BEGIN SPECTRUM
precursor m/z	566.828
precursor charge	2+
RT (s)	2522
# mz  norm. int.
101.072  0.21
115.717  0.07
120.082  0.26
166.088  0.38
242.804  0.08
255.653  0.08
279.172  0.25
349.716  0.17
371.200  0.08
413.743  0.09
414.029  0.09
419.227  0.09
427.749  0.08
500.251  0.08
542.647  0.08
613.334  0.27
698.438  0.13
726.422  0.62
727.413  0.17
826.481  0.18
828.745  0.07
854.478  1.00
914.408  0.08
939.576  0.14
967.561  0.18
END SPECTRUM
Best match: VERDILQLF
Match probability: 99%
Mods: none
Cleavages seen: 5 of 8
From protein: Uncharacterized protein (SAMN02745219_00279, A0A1M6B2R5)
Residues: 2-10
Measured neutral mass: 1131.641 Da
Cleavage: one end was not made by the enzyme
Order not shown by the fragments: V1-D4
Interpreted peaks: 101.07 (imm. Q), 120.08 (imm. F), 166.09 (y1), 279.17 (y2), 419.23 (b7-NH3^2), 500.25 (b4), 613.33 (b5), 726.42 (b6), 826.48 (a7), 854.48 (b7), 967.56 (b8)

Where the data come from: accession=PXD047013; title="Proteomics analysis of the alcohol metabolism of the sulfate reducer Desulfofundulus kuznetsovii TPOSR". Sample species: Desulfofundulus sp. TPOSR. Recorded for this sample: strain: TPOSR (DSM 110707); genome: GCF_011393055.1; material: cells; treatment: methanol (20 mM) as electron donor; time: mid-exponential phase. Digested with trypsin. Spectra were recorded on Orbitrap Exploris 480 using HCD fragmentation.